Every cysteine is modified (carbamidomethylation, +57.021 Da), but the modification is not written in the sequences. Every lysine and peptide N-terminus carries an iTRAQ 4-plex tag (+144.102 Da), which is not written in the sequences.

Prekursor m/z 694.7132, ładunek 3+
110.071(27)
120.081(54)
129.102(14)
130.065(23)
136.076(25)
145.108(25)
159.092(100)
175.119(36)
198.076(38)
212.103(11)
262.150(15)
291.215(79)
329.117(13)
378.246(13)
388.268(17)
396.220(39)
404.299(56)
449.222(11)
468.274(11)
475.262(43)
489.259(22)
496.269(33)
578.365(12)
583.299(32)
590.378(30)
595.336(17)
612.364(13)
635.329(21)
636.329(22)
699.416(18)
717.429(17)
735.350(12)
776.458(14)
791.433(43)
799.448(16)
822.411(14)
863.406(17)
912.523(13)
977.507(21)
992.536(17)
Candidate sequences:
#1 KMENWLSEWWLK: 0.99
Modifications: only the fixed ones
Chemical formula: C91[13C]9H148N21[15N]3O22S
Error: +2.1 ppm
Bond coverage: 7 of 11
Protein match: Carnitine O-acetyltransferase (Crat, P47934)
Location: 93-104
Organism: Mus musculus
Measured neutral mass: 2081.118 Da
Order taken from the database: K1-N4, S7-E8
Annotated peaks:
159.092	Imm-W
291.215	y1
404.299	y2
791.433	b4
396.220	b4++
590.378	y3
145.108	tag ion
489.259	b5++
977.507	b5
992.536	y6
776.458	y4

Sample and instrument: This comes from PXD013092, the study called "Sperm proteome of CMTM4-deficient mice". The biological material was derived from Mus musculus. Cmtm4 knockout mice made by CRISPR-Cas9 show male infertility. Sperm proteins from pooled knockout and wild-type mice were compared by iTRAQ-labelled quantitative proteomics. Sample details: material: sperm; itraq mix: Cmtm4 knockout and wild type. The proteins were cleaved with trypsin. Mass spectrometer used: Q Exactive.